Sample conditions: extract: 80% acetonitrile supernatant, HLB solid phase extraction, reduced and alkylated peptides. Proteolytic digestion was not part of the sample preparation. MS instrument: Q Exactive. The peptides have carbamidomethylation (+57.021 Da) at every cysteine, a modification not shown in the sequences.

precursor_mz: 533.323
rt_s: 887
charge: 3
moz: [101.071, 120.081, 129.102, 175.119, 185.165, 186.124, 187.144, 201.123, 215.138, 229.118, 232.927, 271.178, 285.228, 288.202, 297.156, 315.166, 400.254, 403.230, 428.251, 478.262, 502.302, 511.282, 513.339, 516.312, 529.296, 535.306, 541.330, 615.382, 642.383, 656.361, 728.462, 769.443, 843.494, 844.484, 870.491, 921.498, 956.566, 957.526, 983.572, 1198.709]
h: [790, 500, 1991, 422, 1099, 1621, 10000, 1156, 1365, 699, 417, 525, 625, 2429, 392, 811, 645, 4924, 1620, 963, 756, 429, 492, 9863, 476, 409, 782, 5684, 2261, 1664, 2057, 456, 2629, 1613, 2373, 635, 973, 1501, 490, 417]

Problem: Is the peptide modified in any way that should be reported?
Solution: No, there is none to report.

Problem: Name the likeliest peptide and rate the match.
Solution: TIGKEIIDLVLDRI
Assignment confidence: near certain, 99%
Alternatives: none in contention

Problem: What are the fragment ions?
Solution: 186.124 (internal GK) | 187.144 (a2+) | 201.123 (internal ID-CO) | 215.138 (b2+) | 229.118 (internal ID) | 271.178 (y2-NH3+) | 288.202 (y2+) | 297.156 (internal GKE-H2O) | 315.166 (internal GKE) | 400.254 (b4+) | 403.230 (y3+) | 428.251 (internal IGKE) | 511.282 (b5-H2O+) | 516.312 (y4+) | 529.296 (b5+) | 615.382 (y5+) | 642.383 (b6+) | 728.462 (y6+) | 843.494 (y7+) | 870.491 (b8+) | 956.566 (y8+) | 983.572 (b9+) | 1198.709 (y10+)

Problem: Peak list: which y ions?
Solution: y2, y3, y4, y5, y6, y7, y8 and y10.

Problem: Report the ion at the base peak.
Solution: m/z: 187.144 | Ion: a2+ | Description: the first 2 residues (TI), charge 1+, minus CO